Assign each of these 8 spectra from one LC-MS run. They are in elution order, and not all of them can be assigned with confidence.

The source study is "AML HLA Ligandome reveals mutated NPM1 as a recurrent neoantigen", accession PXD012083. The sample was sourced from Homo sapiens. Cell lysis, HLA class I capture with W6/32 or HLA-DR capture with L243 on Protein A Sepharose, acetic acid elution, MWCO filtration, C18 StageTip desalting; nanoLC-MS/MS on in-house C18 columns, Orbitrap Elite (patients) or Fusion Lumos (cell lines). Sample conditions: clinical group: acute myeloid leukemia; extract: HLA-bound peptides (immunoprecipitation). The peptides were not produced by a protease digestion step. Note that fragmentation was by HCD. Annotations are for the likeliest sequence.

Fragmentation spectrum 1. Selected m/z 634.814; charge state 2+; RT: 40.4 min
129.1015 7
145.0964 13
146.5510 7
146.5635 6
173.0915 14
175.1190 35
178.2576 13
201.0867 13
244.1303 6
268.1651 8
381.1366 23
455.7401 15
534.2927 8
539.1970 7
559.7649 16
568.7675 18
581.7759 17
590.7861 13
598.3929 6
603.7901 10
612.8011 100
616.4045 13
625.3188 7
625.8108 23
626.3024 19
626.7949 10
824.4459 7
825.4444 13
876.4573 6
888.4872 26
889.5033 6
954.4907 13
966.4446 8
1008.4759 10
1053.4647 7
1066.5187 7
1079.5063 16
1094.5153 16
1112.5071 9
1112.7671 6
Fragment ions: -
Call: unknown

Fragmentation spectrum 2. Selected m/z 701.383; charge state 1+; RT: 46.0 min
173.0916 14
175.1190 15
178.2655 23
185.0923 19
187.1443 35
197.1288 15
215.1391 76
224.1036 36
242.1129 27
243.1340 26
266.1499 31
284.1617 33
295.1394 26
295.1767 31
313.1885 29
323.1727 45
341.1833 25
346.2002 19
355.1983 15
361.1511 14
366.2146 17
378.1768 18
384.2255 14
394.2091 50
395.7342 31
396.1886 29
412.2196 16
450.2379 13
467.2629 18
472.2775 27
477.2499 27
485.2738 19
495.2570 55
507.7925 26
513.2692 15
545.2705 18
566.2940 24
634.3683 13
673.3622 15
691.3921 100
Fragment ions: y5 at 472.2775 | b2 +TA at 173.0916 | b6 at 513.2692 | b5-H2O at 396.1886 | b6-H2O at 495.2570 | b7-H2O at 566.2940 | a6 at 485.2738
Call: TAGPSVAV, probable; else PGSVATVA, unlikely
The evidence is split between these peptides.
Formula: C30H52N8O11 | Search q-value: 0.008 | Organism: Homo sapiens | Stretches of unproven order: T1-A2, P4-V6, A7-V8

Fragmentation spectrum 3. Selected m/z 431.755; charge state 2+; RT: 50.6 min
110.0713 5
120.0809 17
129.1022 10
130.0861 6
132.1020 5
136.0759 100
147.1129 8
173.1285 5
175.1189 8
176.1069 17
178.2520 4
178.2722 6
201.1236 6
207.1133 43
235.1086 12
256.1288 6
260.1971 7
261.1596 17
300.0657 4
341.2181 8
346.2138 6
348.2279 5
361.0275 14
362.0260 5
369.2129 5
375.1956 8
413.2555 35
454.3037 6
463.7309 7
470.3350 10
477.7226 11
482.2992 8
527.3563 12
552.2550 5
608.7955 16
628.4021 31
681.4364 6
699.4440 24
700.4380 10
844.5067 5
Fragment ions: y1 +K at 147.1129 | y2 +L at 260.1971 | y4 +PL at 470.3350 | y5 +G at 527.3563 | y6 +T at 628.4021 | y7 +A at 699.4440 | b2 +YA at 235.1086 | y1-H2O at 129.1022 | y1-NH3 at 130.0861 | y7-H2O at 681.4364 | y7-H2O^2+ at 341.2181 | a2 at 207.1133 | internal TGP at 256.1288 | internal TGPL at 369.2129 | imm(Y) at 136.0759
Call: YATGPLLK, confident
Formula: C41H67N9O11 | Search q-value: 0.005 | Organism: Homo sapiens | Stretches of unproven order: P5-L6

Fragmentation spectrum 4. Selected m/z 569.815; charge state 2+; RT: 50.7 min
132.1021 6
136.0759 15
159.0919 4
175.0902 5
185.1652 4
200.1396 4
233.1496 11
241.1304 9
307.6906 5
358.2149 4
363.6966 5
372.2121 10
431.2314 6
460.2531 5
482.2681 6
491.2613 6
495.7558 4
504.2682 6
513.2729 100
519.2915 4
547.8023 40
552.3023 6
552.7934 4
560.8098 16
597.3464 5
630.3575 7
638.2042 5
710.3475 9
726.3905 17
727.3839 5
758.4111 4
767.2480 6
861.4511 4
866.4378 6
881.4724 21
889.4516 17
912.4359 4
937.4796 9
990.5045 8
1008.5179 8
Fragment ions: -
Call: unknown

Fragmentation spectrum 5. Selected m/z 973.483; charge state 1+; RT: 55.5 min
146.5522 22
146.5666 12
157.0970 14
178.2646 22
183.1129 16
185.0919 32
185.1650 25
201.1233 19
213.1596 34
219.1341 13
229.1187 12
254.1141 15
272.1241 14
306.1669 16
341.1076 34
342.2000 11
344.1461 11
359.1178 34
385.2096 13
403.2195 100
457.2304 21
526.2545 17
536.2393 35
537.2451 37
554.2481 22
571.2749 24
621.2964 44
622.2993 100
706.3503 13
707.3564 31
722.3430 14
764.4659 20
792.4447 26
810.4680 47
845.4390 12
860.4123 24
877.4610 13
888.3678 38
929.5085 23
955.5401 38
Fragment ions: y2 +SL at 219.1341 | y3 +S at 306.1669 | y4 +P at 403.2195 | y8 at 860.4123 | b2 +LV at 213.1596 | b3 +E at 342.2000 | b4 +D at 457.2304 | b5 +N at 571.2749 | y2-H2O at 201.1233 | y4-H2O at 385.2096 | b5-NH3 at 554.2481 | a2 at 185.1650 | internal PSS-H2O at 254.1141 | internal PSS at 272.1241 | internal EDN-H2O at 341.1076 | internal VED at 344.1461 | internal EDN at 359.1178
Call: LVEDNPSSL, confident
Formula: C41H68N10O17 | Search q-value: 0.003 | Organism: Homo sapiens | Stretches of unproven order: S8-L9

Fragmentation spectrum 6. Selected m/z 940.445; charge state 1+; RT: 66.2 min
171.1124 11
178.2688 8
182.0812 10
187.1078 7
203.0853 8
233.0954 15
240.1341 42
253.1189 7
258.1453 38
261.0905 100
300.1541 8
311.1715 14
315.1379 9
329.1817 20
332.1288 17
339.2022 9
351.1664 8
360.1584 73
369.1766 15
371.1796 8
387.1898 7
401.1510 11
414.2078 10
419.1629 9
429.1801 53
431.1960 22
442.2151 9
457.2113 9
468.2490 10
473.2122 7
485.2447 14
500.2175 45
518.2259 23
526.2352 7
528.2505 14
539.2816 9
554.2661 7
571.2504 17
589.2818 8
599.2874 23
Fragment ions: y1 +Y at 182.0812 | y2 +A at 253.1189 | b2 +KE at 258.1453 | b3 +A at 329.1817 | b5-H2O at 539.2816
Call: KEAVEMAY, likely

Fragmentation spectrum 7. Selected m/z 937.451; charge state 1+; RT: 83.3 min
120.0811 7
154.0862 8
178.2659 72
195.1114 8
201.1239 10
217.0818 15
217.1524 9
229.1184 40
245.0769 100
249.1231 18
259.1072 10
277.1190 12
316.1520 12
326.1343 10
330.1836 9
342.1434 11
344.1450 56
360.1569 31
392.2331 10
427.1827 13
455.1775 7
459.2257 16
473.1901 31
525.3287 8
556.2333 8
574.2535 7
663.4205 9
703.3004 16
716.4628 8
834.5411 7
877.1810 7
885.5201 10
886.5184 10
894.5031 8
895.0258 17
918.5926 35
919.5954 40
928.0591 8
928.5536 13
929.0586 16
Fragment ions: y2 +VV at 217.1524 | b2 +DE at 245.0769 | b3 +V at 344.1450 | b4 +E at 473.1901 | b4-H2O at 455.1775 | b6-H2O at 703.3004 | a2 at 217.0818 | a3 at 316.1520 | imm(F) at 120.0811
Call: DEVEFTVV, probable
Formula: C42H64N8O16 | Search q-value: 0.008 | Organism: Homo sapiens | Stretches of unproven order: D1-E2, F5-T6

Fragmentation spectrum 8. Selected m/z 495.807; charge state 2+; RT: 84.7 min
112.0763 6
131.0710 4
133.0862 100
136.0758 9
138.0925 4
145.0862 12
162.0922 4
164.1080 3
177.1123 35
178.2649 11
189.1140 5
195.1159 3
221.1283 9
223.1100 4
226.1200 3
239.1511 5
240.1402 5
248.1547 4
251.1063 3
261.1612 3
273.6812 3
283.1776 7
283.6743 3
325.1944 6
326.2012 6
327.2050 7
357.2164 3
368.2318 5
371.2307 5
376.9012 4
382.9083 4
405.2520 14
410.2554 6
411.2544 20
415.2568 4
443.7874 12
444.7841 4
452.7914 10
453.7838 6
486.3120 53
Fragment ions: -
Call: none found